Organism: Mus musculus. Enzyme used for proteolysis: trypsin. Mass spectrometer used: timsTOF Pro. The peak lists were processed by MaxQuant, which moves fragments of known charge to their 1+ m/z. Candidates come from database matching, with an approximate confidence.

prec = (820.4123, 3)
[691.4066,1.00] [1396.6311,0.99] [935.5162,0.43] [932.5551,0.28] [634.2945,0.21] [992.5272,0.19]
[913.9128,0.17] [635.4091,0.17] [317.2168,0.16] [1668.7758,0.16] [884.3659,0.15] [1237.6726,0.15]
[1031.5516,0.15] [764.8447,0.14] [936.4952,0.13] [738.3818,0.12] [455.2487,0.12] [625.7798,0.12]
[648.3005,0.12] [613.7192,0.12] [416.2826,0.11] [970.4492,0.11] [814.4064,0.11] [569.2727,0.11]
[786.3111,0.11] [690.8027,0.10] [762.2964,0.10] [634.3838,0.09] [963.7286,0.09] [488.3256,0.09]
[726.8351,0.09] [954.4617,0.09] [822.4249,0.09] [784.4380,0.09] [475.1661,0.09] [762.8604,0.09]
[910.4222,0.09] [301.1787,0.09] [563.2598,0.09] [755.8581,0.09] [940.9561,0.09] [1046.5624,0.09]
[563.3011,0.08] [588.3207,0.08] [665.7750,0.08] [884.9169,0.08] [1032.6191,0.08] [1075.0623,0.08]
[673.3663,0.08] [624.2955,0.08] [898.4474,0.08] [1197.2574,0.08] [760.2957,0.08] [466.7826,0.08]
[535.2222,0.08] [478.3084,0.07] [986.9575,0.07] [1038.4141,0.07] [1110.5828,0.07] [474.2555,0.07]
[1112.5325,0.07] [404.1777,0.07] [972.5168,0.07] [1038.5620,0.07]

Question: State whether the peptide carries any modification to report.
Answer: Yes, namely carbamidomethylation on C11.

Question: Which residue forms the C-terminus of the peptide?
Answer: Lysine [K].

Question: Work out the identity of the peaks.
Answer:
ion	m/z
y7	691.4066
b13	1396.6311
b9	935.5162
y9	932.5551
b12^2	634.2945
b10	992.5272
y3	317.2168
b12-NH3^2	625.7798
y4	416.2826
parent-H2O^3	814.4064
y6	634.3838
b8	822.4249
y14^2	762.8604
y10-NH3	1046.5624
y11-NH3^2	588.3207
b16^2	884.9169
y9^2	466.7826
b18^2	986.9575

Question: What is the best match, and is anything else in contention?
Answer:
#1 VVGIHMQGIGC[+57.0215]DEMLQGFAVAVK [99%]